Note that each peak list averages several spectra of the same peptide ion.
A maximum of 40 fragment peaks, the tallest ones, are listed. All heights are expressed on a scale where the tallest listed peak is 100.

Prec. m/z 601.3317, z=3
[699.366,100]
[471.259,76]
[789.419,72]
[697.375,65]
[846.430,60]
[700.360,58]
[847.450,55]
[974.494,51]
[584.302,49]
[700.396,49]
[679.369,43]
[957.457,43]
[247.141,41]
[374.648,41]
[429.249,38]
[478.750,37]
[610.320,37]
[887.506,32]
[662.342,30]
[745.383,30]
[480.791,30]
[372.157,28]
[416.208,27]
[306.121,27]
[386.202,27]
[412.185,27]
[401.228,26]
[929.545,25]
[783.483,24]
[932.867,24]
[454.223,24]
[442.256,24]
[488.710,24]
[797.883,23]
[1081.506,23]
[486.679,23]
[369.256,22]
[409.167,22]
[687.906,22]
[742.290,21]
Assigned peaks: 471.259 y4 | 699.366 y6 +VE | 846.430 y7 +F | 974.494 y8 +Q | 416.208 b5 | 957.457 y8-NH3 | 584.302 b7-H2O | 697.375 b8-H2O | 442.256 int(SLIQ) | 700.360 y6 isotope
Likeliest peptide: SSGAIVSLIQFVEAPQR
Assignment confidence: high
Not ruled out: none
Mods: none
Explained intensity: 37%

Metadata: Origin (species): Zea mays. The method of fragmentation was CID.